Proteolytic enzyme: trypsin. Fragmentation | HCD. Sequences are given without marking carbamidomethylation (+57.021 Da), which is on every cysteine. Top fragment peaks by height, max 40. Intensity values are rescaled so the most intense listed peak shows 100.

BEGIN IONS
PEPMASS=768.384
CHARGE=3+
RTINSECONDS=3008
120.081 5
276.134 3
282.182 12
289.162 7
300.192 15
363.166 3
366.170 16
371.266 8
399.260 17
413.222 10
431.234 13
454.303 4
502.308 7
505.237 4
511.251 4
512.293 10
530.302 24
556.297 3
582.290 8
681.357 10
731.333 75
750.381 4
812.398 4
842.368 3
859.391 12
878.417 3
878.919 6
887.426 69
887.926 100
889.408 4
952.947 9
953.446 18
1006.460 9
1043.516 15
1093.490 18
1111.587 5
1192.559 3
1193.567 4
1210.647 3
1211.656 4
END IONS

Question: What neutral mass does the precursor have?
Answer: 2302.130 Da, the result of (m/z minus 1.00728) times 3.

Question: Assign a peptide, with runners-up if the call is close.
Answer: VSLVMPPSTQAVSFQPETDNR
Confidence in the match: near certain
Runners-up: none

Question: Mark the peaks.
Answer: 120.081: imm(F); 276.134: FQ internal; 282.182: b3-H2O; 289.162: y2; 300.192: b3; 363.166: SFQ internal; 366.170: y6(2+); 371.266: a4; 399.260: b4; 431.234: SLVM internal; 502.308: a5; 505.237: y4; 511.251: PPSTQ internal; 512.293: b5-H2O; 530.302: b5; 582.290: PPSTQA internal; 731.333: y6; 842.368: y7-NH3; 859.391: y7; 878.417: y16-H2O(2+); 878.919: y16-NH3(2+); 887.426: y16(2+); 887.926: y16(2+) isotope; 952.947: y17(2+); 953.446: y17(2+) isotope; 1006.460: y8; 1093.490: y9; 1111.587: b11; 1192.559: y10; 1193.567: y10 isotope; 1210.647: b12; 1211.656: b12 isotope

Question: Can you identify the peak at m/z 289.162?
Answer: Identity of m/z 289.162: y2 - the last 2 residues (NR), charge 1+.

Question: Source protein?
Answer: Codanin-1 (CDAN1, Q8IWY9), residues 420 to 440.